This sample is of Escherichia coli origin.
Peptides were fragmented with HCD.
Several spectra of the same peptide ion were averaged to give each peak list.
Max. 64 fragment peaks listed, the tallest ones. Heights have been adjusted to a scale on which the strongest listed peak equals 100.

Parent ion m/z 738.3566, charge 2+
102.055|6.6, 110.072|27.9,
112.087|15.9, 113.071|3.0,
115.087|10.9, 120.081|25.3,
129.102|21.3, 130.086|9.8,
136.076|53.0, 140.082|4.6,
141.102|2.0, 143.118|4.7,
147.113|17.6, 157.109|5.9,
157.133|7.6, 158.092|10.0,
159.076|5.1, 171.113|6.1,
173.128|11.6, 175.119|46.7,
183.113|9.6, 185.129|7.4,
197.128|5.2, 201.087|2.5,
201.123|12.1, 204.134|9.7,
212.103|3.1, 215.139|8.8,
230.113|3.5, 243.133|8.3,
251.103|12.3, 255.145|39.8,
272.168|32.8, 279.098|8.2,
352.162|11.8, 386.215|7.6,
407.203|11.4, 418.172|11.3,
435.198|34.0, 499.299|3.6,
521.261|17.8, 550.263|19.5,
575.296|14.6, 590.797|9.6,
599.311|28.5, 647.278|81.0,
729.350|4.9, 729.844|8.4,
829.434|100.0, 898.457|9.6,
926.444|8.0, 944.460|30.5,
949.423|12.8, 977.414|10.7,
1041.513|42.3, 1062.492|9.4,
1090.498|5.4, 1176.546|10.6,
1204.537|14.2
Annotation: 175.119 is y1; 386.215 is y3; 499.299 is y4; 829.434 is y7; 944.460 is y8; 1041.513 is y9; 521.261 is y9^2+; 599.311 is y10^2+; 279.098 is b2; 435.198 is b3; 647.278 is b5; 977.414 is b8; 1090.498 is b9; 1204.537 is b10; 157.109 is y1-H2O; 158.092 is y1-NH3; 255.145 is y2-NH3; 590.797 is y10-NH3^2+; 418.172 is b3-NH3; 251.103 is a2; 407.203 is a3; 949.423 is a8; 1062.492 is a9; 1176.546 is a10; 729.350 is p-H2O^2+; 729.844 is p-NH3^2+; 212.103 is int NP; 112.087 is Imm-R-NH3; 136.076 is Imm-Y
Putative IDs:
* YDRPN(+0.98)GC(+57.02)LLNPR (confidence 99%)
Formula: C62H98N20O20S | Matched intensity: 66% | Bond coverage: 8 of 11 | Order taken from the database: Y1-D2, G6-L8